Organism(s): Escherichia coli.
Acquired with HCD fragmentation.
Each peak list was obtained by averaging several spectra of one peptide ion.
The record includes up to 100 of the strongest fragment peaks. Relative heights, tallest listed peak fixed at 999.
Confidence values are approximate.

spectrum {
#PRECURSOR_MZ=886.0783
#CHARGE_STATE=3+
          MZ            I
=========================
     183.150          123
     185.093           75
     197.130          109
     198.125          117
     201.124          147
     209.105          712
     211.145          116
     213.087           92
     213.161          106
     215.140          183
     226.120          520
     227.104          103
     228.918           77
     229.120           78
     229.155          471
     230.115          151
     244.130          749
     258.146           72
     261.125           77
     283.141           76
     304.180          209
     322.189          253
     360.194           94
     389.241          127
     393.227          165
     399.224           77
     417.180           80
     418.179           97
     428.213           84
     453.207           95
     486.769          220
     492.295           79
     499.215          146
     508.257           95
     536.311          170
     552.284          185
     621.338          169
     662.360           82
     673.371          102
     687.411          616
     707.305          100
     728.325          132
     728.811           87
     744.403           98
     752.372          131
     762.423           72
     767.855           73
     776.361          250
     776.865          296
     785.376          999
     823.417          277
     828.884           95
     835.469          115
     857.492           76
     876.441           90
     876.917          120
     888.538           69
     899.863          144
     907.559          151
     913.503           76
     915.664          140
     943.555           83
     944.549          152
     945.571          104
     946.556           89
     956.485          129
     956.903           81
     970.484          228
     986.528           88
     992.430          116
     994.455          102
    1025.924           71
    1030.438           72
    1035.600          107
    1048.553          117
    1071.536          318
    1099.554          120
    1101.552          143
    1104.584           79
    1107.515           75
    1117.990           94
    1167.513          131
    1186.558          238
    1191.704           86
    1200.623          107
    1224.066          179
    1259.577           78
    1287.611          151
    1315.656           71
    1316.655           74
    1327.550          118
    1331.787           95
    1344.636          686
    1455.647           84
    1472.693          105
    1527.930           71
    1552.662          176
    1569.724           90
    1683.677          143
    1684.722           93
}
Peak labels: y3 +IEK (389.241); y4 +F (536.311); y5 +H (673.371); y6 +A (744.403); y7 +L (857.492); y8 +E (986.528); y9 +D (1101.552); y10 +V (1200.623); y11 +D (1315.656); y13 +M(+15.99)C(+119.00) (1684.722); b2 +HA (209.105); b3 +I (322.189); b5 +VA (492.295); b8 +ITE (835.469); b9++ +H (486.769); b12++ +M(+15.99)C(+119.00)D (728.811); b17++ (992.430); y2-H2O (258.146); b3-H2O (304.180); y11 iso1 (1316.655)
Best match: HAIVAITEHM(+15.99)C(+119.00)DVDELAHFIEK [98%]
Explained intensity: 19%
Bonds covered: 14 of 21
Protein match: ATP-dependent 6-phosphofructokinase isozyme 1 (pfkA, P0A796)
Position in protein: 216-237
Species: Escherichia coli
Order not shown by the fragments: H1-A2, V4-A5, I6-E8, M10-C11, I20-K22